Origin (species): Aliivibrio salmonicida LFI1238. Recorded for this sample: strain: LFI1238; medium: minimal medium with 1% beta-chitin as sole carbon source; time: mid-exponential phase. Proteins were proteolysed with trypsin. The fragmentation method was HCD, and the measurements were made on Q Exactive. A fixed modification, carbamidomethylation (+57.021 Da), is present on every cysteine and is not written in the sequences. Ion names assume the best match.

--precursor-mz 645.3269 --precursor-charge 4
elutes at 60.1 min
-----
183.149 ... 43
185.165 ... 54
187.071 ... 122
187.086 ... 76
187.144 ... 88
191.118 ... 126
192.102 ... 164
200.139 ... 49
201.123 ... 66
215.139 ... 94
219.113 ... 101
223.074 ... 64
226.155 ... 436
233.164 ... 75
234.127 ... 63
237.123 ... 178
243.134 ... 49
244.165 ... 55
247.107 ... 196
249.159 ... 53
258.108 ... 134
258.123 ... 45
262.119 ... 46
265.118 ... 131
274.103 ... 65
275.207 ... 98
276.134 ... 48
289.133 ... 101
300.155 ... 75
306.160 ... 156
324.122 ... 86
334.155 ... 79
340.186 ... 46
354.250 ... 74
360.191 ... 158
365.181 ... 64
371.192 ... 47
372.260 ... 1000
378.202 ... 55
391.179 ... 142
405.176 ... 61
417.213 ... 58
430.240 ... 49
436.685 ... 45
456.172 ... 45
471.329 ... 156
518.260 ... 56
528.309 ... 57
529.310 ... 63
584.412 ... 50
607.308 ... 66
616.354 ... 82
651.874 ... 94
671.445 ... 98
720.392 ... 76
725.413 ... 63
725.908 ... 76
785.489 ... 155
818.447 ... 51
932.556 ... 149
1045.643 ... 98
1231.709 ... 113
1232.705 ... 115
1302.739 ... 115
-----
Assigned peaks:
ion	m/z
int GE	187.071
int TL-CO	187.144
int FA-CO	191.118
int SL	201.123
int TL	215.139
int FA	219.113
int PK	226.155
a2	237.123
int EL	243.134
b2-H2O	247.107
int AGE	258.108
int AW	258.123
int FN	262.119
b2	265.118
y2	275.207
int FAG	276.134
int GEL	300.155
int WF-CO	306.160
int WF	334.155
y3-H2O	354.250
b3-H2O	360.191
int AGEL	371.192
y3	372.260
b3	378.202
int FAGE	405.176
y4	471.329
y5	584.412
y11++	616.354
y12++	651.874
y6	671.445
y13++	725.413
y7	785.489
y14++	818.447
y8	932.556
y9	1045.643
y11	1231.709
y11 13C	1232.705
y12	1302.739
Proposed sequence: YTLYGNCAWFAGELFNSLVPKK
Chance of being right: 99%
Mods: only the fixed ones
Chemical formula: C122H176N28O32S
Precursor error: +2.3 ppm
Explained intensity: 74%
Bond coverage: 14 of 21
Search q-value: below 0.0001
Protein match: Extracellular protein (VSAL_II0252, B6EQM9)
Precursor neutral mass: 2577.278 Da
Order not shown by the fragments: Y1-T2, Y4-A8, G12-E13